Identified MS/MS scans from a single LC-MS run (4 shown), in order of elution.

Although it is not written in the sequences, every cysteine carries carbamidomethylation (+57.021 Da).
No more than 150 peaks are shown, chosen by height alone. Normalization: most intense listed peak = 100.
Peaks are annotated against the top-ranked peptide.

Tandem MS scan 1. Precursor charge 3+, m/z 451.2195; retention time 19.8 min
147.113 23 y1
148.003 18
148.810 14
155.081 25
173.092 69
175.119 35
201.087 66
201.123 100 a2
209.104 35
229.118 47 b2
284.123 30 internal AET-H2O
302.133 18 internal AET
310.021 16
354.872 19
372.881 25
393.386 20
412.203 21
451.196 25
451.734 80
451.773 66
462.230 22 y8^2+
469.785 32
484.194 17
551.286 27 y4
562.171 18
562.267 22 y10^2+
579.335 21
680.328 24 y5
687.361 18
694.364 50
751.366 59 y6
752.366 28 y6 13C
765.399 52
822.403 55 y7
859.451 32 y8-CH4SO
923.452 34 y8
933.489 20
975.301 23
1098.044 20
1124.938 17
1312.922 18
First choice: VEAETAAEEM[Oxidation]KK
P(correct): 99%
Not ruled out: none found
Mods: oxidation on M10; Precursor mass error: +2.2 ppm; Cleavages seen: 7 of 11; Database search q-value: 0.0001

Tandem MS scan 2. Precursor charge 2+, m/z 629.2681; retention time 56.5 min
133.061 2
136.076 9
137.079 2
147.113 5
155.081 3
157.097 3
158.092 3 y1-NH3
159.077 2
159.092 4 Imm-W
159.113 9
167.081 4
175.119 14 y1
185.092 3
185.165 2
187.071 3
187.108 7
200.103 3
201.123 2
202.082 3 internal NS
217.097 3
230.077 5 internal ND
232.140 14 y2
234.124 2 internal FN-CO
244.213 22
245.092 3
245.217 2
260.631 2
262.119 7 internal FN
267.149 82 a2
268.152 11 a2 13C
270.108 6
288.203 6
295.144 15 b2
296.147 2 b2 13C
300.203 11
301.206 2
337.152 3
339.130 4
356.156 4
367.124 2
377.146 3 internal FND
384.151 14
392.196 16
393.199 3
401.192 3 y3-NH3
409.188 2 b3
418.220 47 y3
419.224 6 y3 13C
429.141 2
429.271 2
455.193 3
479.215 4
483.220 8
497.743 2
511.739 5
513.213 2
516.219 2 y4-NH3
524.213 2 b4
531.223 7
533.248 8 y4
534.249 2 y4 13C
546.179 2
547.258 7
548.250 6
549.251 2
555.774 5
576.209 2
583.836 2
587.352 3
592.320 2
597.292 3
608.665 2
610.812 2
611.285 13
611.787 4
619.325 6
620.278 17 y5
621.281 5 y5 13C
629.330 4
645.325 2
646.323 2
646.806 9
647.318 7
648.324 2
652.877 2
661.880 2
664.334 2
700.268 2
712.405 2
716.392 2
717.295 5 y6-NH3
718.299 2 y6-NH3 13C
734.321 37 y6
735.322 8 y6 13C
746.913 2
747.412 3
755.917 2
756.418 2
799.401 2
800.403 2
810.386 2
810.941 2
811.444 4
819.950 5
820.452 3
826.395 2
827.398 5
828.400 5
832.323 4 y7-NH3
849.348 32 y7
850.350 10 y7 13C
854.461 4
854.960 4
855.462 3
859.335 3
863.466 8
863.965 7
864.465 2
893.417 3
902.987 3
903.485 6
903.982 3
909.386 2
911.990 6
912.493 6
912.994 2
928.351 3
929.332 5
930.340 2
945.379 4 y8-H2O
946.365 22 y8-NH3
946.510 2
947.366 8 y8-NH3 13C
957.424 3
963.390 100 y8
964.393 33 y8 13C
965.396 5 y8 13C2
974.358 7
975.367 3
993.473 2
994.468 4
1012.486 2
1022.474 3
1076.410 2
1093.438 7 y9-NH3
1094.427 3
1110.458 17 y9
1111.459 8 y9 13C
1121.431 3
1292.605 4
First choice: FFNDNSDWGR
P(correct): 99%
Not ruled out: none found
Mods: none; Precursor mass error: +0.5 ppm; Cleavages seen: 9 of 9; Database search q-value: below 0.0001

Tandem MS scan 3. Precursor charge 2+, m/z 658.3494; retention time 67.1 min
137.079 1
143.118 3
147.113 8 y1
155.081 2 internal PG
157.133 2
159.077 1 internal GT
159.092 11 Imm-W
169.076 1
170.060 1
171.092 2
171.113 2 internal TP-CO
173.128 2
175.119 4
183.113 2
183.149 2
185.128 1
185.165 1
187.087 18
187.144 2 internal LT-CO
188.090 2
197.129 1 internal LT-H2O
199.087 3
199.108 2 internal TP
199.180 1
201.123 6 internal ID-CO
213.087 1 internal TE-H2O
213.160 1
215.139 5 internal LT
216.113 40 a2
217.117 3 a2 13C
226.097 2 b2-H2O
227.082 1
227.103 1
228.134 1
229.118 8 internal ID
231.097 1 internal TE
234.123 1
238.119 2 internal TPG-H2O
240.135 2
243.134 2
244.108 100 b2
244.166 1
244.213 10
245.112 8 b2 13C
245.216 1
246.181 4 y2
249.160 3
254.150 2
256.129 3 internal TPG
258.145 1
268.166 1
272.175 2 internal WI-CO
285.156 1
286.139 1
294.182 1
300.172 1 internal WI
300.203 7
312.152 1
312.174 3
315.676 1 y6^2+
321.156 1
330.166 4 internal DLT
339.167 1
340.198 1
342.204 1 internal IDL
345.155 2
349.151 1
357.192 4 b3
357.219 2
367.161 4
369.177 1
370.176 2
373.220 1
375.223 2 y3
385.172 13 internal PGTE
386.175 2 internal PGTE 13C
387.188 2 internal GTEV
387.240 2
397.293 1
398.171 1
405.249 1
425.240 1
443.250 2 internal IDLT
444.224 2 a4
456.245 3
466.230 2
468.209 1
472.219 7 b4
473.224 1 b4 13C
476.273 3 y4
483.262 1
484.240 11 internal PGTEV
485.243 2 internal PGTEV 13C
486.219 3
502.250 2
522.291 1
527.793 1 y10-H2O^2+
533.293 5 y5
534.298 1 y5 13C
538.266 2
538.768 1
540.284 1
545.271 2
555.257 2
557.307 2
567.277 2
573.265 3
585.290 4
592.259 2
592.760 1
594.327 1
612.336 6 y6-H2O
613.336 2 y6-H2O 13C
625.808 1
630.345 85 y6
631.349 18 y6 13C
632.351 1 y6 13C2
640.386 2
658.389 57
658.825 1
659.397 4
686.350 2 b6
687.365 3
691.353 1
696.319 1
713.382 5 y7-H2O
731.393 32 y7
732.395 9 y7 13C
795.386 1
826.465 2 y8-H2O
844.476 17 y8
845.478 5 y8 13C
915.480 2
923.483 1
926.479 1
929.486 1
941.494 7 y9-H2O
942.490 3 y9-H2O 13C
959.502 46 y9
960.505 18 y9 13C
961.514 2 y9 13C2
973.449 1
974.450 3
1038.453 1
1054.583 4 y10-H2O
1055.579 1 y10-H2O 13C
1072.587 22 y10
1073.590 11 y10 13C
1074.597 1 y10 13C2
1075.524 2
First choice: GWIDLTPGTEVK
P(correct): 99%
Not ruled out: none found
Mods: none; Precursor mass error: +1.7 ppm; Cleavages seen: 10 of 11; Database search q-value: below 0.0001

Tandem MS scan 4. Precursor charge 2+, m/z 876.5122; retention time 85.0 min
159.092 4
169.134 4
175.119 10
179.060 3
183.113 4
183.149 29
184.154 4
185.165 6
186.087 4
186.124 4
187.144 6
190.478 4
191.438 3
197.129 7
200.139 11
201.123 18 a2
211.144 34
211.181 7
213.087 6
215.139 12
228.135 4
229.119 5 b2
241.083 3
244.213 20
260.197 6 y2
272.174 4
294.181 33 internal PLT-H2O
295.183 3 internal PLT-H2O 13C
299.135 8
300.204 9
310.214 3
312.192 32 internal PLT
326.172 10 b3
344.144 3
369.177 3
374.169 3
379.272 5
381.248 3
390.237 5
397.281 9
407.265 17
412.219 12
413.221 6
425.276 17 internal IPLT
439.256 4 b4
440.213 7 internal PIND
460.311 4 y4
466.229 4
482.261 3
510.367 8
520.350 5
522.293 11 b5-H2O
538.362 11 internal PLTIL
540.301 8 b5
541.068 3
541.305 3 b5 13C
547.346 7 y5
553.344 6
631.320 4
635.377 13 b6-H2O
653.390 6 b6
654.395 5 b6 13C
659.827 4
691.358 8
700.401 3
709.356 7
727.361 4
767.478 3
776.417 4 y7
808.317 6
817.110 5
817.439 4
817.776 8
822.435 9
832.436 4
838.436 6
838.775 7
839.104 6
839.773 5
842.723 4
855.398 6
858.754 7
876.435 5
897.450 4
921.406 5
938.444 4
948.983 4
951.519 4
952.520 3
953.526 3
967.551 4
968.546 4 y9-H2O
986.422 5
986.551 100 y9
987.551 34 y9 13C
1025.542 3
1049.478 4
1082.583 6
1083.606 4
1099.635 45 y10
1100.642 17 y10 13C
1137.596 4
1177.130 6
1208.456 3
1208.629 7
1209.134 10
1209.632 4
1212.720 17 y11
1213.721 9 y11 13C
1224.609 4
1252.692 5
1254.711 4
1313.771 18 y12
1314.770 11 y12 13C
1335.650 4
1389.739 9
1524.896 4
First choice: DIPLTILPINDSVTIK
P(correct): 99%
Not ruled out: none found
Mods: none; Precursor mass error: +1.0 ppm; Cleavages seen: 10 of 15; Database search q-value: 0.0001

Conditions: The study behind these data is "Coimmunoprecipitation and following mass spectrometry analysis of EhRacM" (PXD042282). The biological source of the sample is Entamoeba histolytica HM-1:IMSS. Recorded for this sample: strain: HM-1:IMSS; material: trophozoites; genotype: HA-EhRacM overexpression; treatment: DSP crosslinking; medium: BIS medium; extract: anti-HA co-immunoprecipitation eluate. The peptides come from proteins digested with trypsin. The data come from Orbitrap Fusion Lumos.